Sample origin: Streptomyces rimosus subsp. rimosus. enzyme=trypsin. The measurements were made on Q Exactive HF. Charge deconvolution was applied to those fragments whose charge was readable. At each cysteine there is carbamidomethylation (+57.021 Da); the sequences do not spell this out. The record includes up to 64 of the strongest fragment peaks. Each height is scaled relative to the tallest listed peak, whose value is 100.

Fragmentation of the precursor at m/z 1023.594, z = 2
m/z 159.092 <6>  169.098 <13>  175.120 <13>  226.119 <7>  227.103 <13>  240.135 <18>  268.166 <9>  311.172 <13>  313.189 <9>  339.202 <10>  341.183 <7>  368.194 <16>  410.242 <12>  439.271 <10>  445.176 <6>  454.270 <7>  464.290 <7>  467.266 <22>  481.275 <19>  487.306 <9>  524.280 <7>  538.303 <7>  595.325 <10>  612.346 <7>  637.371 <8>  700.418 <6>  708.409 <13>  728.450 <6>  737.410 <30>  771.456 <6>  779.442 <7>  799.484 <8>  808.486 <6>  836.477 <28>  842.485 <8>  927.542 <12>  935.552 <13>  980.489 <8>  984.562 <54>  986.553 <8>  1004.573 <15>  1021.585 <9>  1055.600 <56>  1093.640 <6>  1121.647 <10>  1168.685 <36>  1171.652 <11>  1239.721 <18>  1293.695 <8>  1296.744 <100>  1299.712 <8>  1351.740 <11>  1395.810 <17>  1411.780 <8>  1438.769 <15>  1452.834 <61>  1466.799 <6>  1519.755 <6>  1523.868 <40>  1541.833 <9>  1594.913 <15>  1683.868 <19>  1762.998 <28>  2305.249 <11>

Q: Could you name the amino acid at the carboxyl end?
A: R, arginine.

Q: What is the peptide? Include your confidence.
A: IGIPAAAGVGALAGGAAAAVALQR (very strong, 99%)

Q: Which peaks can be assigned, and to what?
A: 169.098 (internal PA), 175.120 (y1), 240.135 (internal PAA), 268.166 (internal GIP), 311.172 (internal PAAA), 313.189 (internal ALQ), 339.202 (internal GIPA), 368.194 (internal PAAAG), 467.266 (internal PAAAGV), 487.306 (y4), 728.450 (y7), 799.484 (y8), 927.542 (y10), 984.562 (y11), 1055.600 (y12), 1168.685 (y13), 1239.721 (y14), 1296.744 (y15), 1395.810 (y16), 1452.834 (y17), 1523.868 (y18), 1594.913 (y19), 1762.998 (y21)

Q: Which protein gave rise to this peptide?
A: Haloacid dehalogenase-like hydrolase (SRIMR7_21455, A0ABY3Z5C3), residues 304 to 327.

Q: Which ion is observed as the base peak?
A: Assignment for m/z 1296.744: y15, i.e. the last 15 residues (GALAGGAAAAVALQR), charge 1+.

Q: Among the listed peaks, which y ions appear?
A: y1, y4, y7, y8, y10, y11, y12, y13, y14, y15, y16, y17, y18, y19 and y21.

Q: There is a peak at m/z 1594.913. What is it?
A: Identity of m/z 1594.913: y19 - the last 19 residues (AAGVGALAGGAAAAVALQR), charge 1+.